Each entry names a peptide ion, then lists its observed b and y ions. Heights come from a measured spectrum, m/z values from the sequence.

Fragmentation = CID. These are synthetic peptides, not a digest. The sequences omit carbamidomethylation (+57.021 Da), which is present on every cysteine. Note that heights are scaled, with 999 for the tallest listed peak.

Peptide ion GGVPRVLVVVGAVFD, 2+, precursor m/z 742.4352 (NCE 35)
281.113 189 y2
311.171 2 b4
340.216 7 b7++
380.182 80 y3
389.750 9 b8++
439.285 7 b9++
451.219 9 y4
467.272 39 b5
508.240 110 y5
517.329 106 b11++
552.848 932 b12++
566.341 39 b6
587.353 70 y11++
602.382 999 b13++
607.309 246 y6
635.880 164 y12++
675.916 892 b14++
679.425 71 b7
706.377 263 y7
713.924 875 y14++
778.493 124 b8
805.445 55 y8
877.562 260 b9
918.529 7 y9
976.630 363 b10
1017.598 5 y10
1033.652 18 b11
1104.689 263 b12
1173.699 4 y11
1203.757 350 b13
1270.752 9 y12
1350.826 9 b14
1369.820 6 y13

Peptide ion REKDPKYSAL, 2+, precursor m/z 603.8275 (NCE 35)
203.139 7 y2
286.151 14 b2
290.171 8 y3
291.168 2 y5++
339.695 1 y6++
377.714 37 b6++
414.246 25 b3
453.234 38 y4
459.246 105 b7++
502.762 122 b8++
525.777 10 y9++
529.273 999 b4
538.280 519 b9++
581.329 24 y5
678.382 617 y6
754.421 63 b6
793.409 14 y7
917.484 24 b7
921.504 6 y8
1050.547 9 y9
1075.553 3 b9

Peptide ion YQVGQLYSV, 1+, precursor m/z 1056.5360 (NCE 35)
292.129 1 b2
368.182 16 y3
391.198 35 b3
448.219 31 b4
481.266 51 y4
576.278 138 b5
609.324 38 y5
666.346 130 y6
689.362 504 b6
765.414 450 y7
852.425 999 b7
893.473 24 y8
939.457 487 b8

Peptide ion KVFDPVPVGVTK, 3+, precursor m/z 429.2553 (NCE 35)
147.113 3 y1
188.123 1 b3++
202.629 1 y4++
228.171 1 b2
245.637 1 b4++
248.160 2 y2
252.163 1 y5++
300.689 16 y6++
347.229 2 y3
350.224 1 y7++
375.239 2 b3
392.224 26 b7++
398.750 5 y8++
404.250 34 y4
441.758 8 b8++
456.263 1 y9++
470.269 3 b9++
490.266 41 b4
503.319 14 y5
519.803 2 b10++
529.798 5 y10++
570.327 8 b11++
579.332 47 y11++
587.319 562 b5
600.372 999 y6
686.387 391 b6
699.440 1 y7
783.440 1 b7
796.493 1 y8
882.508 1 b8
911.520 1 y9
939.530 1 b9

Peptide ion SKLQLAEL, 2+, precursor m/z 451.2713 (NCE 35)
132.102 111 y1
216.134 300 b2
229.142 1 b4++
261.145 378 y2
285.684 4 b5++
321.203 12 b6++
329.218 76 b3
332.182 314 y3
385.724 303 b7++
445.266 34 y4
457.277 191 b4
570.361 528 b5
573.324 105 y5
641.398 655 b6
686.408 497 y6
770.441 999 b7
814.503 5 y7

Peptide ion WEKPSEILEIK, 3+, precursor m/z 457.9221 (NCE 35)
147.113 56 y1
195.123 2 y3++
251.665 22 y4++
260.197 999 y2
271.142 20 b4++
308.207 58 y5++
316.129 64 b2
379.179 39 b6++
389.239 58 y3
435.721 61 b7++
444.224 34 b3
464.771 216 y8++
492.263 52 b8++
502.324 270 y4
528.819 352 y9++
541.277 17 b4
593.340 923 y10++
613.327 36 b10++
615.408 163 y5
628.309 17 b5
744.450 21 y6
757.352 31 b6
831.482 9 y7
870.436 23 b7
928.535 127 y8
983.520 28 b8
1112.562 4 b9